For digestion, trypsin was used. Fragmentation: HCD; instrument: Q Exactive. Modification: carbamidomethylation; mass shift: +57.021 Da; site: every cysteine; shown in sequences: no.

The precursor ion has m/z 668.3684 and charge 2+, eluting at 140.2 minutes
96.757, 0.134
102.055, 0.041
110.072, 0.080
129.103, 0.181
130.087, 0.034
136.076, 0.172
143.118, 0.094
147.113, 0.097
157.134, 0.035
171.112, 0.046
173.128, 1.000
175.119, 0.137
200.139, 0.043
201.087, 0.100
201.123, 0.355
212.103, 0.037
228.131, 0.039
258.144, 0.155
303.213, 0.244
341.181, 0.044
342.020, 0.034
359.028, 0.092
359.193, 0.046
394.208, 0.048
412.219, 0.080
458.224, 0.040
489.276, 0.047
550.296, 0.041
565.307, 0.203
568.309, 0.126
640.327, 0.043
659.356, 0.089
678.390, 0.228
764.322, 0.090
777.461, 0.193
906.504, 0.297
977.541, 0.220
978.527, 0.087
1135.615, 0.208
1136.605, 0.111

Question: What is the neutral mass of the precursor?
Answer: Applying (m/z − 1.00728) × 2 yields 1334.722 Da.

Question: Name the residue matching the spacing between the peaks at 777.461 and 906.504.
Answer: Gap 129.043: glutamate (E), residue mass 129.043.

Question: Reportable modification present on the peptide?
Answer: None to report.

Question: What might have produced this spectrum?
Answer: SLGTAEVIFDRK
Match probability: 99%

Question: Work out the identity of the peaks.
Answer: 147.113 [y1]; 303.213 [y2]; 565.307 [y4]; 678.390 [y5]; 777.461 [y6]; 906.504 [y7]; 977.541 [y8]; 489.276 [y8^2]; 1135.615 [y10]; 568.309 [y10^2]; 201.123 [b2]; 258.144 [b3]; 359.193 [b4]; 129.103 [y1-18]; 130.087 [y1-17]; 341.181 [b4-18]; 412.219 [b5-18]; 640.327 [b7-18]; 173.128 [a2]; 659.356 [prec-18^2]; 143.118 [LG-28 internal]; 171.112 [LG internal]; 201.087 [AE internal]; 102.055 [imm(E)]

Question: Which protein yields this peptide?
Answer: RRM domain-containing protein (TRIADDRAFT_53742, B3RQ16, Trichoplax adhaerens), residues 129 to 140.

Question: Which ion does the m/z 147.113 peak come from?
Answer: The ion observed at m/z 147.113 is y1. It represents the last residue (K), charge 1+.

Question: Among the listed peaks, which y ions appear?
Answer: y1, y2, y4, y5, y6, y7, y8 and y10.